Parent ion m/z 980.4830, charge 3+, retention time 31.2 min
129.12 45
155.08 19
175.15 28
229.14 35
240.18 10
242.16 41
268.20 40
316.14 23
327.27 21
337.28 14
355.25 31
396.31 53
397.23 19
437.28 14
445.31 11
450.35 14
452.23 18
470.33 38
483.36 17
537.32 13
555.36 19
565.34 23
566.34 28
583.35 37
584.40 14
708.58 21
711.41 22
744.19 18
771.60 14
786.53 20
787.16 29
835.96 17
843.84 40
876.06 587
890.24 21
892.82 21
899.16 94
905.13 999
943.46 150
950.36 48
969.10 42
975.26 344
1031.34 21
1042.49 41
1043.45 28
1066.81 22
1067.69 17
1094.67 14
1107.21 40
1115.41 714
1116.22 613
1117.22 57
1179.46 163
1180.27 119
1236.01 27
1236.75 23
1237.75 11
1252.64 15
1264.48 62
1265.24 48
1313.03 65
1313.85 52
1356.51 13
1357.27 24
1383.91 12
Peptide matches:
#1 IDSPGLKPASQQVYRKEPYSEEMMR [0.99]
Chemical formula: C127H203N35O41S2 | Species: Mus musculus | Observed mass: 2938.427 Da
Annotated peaks:
ion	m/z
y1+	175.15
y4+	566.34
y8+	1042.49
y16++	1031.34
y18++	1115.41
y19++	1179.46
y21++	1264.48
y22++	1313.03
b2+	229.14
b3+	316.14
b5+	470.33
b6+	583.35
b7+	711.41
b6-H2O+	565.34
b6+ M+1	584.40
y8+ M+1	1043.45

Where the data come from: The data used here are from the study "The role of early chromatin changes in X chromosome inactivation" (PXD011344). The sample was taken from Mus musculus. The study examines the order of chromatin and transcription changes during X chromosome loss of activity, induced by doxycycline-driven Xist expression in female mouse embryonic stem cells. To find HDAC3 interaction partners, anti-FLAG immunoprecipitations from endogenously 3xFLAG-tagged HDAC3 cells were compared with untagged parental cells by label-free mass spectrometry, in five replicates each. The sample: strain: TX1072 female embryonic stem cell line or derived clone; material: embryonic stem cell nuclear extract; extract: anti-FLAG immunoprecipitation, on-bead digest. The sample was digested using trypsin. The fragmentation method was HCD, and the measurements were made on Orbitrap Fusion. Low-resolution MS/MS; allow 0.5 m/z on fragment masses.